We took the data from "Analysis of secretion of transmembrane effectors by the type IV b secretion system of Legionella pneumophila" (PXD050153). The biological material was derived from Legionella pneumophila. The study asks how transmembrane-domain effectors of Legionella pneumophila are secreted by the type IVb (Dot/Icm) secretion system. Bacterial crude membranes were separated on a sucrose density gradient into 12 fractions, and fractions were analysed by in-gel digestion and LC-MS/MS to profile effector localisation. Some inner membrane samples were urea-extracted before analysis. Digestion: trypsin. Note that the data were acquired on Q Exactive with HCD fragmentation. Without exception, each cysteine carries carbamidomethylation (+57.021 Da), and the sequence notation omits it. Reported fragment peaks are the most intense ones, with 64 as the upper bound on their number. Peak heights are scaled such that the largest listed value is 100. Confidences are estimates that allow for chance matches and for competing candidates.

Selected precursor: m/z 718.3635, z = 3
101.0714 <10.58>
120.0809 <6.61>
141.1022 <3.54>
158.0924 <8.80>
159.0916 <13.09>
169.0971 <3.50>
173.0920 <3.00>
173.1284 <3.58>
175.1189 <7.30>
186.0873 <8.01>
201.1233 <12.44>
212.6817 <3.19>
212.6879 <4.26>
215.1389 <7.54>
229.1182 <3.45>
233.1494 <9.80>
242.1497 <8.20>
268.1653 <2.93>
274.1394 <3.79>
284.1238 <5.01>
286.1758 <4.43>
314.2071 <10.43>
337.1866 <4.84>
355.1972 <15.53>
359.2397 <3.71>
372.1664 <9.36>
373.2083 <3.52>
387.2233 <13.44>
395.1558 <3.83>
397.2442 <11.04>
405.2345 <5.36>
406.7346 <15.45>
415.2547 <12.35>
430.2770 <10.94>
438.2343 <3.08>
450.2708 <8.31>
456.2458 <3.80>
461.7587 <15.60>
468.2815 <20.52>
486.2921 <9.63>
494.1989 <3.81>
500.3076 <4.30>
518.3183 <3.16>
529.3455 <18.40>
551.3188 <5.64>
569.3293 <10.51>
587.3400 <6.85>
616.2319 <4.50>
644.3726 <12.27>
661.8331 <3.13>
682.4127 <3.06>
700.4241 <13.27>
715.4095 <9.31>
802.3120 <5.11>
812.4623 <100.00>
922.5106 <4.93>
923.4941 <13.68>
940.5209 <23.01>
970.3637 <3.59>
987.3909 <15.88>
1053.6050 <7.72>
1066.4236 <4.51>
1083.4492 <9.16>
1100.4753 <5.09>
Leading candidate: NAWGNNTNDLIQPADVAALR
How sure: 99%
Formula: C92H145N29O31
Theoretical neutral mass: 2152.0661 Da
Backbone bonds with an ion: 12 of 19
Observed mass: 2152.069 Da
Residues the ladder does not order: N1-A2, G4-D9, A18-L19
Ions assigned: y1 at 175.12; y3 at 359.24; y4 at 430.28; y5 at 529.35; y6 at 644.37; y7 at 715.41; y8 at 812.46; y8 2+ at 406.73; y9 at 940.52; y10 at 1053.61; b2 at 186.09; b3 at 372.17; b9 at 987.39; b10 at 1100.48; y9-H2O at 922.51; y9-NH3 at 923.49; y9-H2O 2+ at 461.76; b9-NH3 at 970.36; b10-NH3 at 1083.45; a2 at 158.09; internal-PA-CO at 141.10; internal-PA at 169.10; internal-DL-CO at 201.12; internal-DL at 229.12; internal-IQ at 242.15; internal-PAD at 284.12; internal-NDLI at 456.25; Q immonium at 101.07; W immonium at 159.09